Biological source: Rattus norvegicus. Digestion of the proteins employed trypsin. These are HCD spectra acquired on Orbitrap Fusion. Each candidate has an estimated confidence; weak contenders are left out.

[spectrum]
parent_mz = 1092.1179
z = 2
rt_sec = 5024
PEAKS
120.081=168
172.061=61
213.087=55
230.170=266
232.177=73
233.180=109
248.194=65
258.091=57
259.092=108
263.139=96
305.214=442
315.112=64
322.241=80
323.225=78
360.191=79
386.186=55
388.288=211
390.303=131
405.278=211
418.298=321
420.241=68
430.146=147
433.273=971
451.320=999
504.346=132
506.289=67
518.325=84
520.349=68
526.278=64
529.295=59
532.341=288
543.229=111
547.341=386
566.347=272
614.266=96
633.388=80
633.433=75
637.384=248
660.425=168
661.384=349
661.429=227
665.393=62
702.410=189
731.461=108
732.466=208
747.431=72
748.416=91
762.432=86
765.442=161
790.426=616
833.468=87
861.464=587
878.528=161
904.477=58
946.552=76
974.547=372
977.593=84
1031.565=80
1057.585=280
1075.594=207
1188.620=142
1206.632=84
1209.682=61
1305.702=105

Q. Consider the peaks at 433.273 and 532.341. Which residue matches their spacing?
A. For a gap of 99.068, the match is valine (V), with residue mass 99.068.

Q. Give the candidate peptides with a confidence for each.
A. [+304.2071]-QVEEALTMVIQADK[+304.2071]
Probability: 99%
Other contenders: none in contention

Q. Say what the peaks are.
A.
internal EE: 259.092
intact tag: 305.214
a1: 405.278
b1: 433.273
y1: 451.320
a2: 504.346
b2: 532.341
y2: 566.347
a3: 633.388
y3: 637.384
b3: 661.384
y4-H2O: 747.431
y4-NH3: 748.416
a4: 762.432
y4: 765.442
b4: 790.426
a5: 833.468
b5: 861.464
y5: 878.528
a6: 946.552
b6: 974.547
y6: 977.593
b7-H2O: 1057.585
b7: 1075.594
b8-H2O: 1188.620
b8: 1206.632
y8: 1209.682
b9: 1305.702

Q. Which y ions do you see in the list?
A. y1, y2, y3, y4, y5, y6 and y8.

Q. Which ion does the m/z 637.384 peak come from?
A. The identity of the m/z 637.384 peak is y3: the last 3 residues (ADK), charge 1+.

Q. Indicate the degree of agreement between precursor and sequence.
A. Theoretical m/z 1092.1155; mass error +2.2 ppm.